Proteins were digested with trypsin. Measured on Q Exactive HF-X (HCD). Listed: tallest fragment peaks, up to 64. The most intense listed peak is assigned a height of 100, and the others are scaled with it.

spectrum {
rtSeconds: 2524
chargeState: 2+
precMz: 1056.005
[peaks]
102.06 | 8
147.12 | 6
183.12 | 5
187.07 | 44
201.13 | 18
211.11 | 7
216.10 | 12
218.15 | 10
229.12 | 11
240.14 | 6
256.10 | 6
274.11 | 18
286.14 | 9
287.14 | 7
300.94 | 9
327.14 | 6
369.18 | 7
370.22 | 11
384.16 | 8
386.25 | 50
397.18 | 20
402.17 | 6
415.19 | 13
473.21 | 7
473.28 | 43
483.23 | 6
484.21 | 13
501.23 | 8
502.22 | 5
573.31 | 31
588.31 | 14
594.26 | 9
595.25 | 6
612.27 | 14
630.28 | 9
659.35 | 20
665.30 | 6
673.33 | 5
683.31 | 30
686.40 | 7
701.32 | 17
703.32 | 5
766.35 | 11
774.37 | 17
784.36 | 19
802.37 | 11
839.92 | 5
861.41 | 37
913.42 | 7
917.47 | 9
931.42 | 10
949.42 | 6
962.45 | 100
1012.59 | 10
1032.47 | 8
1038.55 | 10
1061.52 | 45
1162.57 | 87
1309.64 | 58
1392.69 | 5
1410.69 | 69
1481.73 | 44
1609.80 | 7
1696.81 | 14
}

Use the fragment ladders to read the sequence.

Precursor m/z 1056.005 at 2+ works out to 2109.995 Da neutral mass.

y series (read from the C-terminus; start 19.018, water plus a proton):
y1 147.12: +128.10 = K
y2 218.15: +71.03 = A
y4 386.25: +168.10 = a gap (could be A + P, in either order)
y5 473.28: +87.03 = S
y6 588.31: +115.03 = D
y7 659.35: +71.04 = A
y8 774.37: +115.02 = D
y9 861.41: +87.04 = S
y10 962.45: +101.04 = T
y11 1061.52: +99.07 = V
y12 1162.57: +101.05 = T
y13 1309.64: +147.07 = F
y14 1410.69: +101.05 = T
y15 1481.73: +71.04 = A
y16 1609.80: +128.07 = Q
From the end of the y ladder to the whole peptide (MH+): 501.20 = residues left unassigned

Beginning at a proton (1.007), read the b ions from the N-terminus:
b2 229.12: +228.11 = a gap (could be D + L/I, or E + V, or M + P, in either order)
b3 286.14: +57.02 = G
b4 415.19: +129.05 = E
b5 502.22: +87.03 = S
b6 630.28: +128.06 = Q
b7 701.32: +71.04 = A
b8 802.37: +101.05 = T

Sequence with mass gaps: [228.11 Da]GESQATFTVTSDADS[168.10 Da]AK.

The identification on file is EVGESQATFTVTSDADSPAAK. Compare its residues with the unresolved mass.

Gap 228.11 -> EV (228.111)
Gap 168.10 -> PA (168.090)
The whole peptide comes to 2109.970 Da, against 2109.995 measured.

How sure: 0.99
Annotated peaks: y10 962.45 | y12 1162.57 | y14 1410.69 | y13 1309.64 | y4 386.25 | y11 1061.52 | int(GE) 187.07 | y15 1481.73 | y5 473.28 | y9 861.41 | b7-H2O 683.31 | y7 659.35 | b4-H2O 397.18 | b8-H2O 784.36 | a2 201.13 | int(GES) 274.11 | b7 701.32 | y8 774.37 | y6 588.31 | b6-H2O 612.27 | y17 1696.81 | b5-H2O 484.21 | b4 415.19 | int(SQ) 216.10 | b2 229.12 | b8 802.37 | b9-H2O 931.42 | y2 218.15 | b6 630.28 | b3 286.14 | b10-H2O 1032.47 | a1 102.06 | b2-H2O 211.11 | y16 1609.80 | int(SQA) 287.14 | int(GES-H2O) 256.10 | int(PAA) 240.14 | int(GESQ) 402.17 | y1 147.12 | y14-H2O 1392.69 | b5 502.22 | y17-H2O++ 839.92 | a7 673.33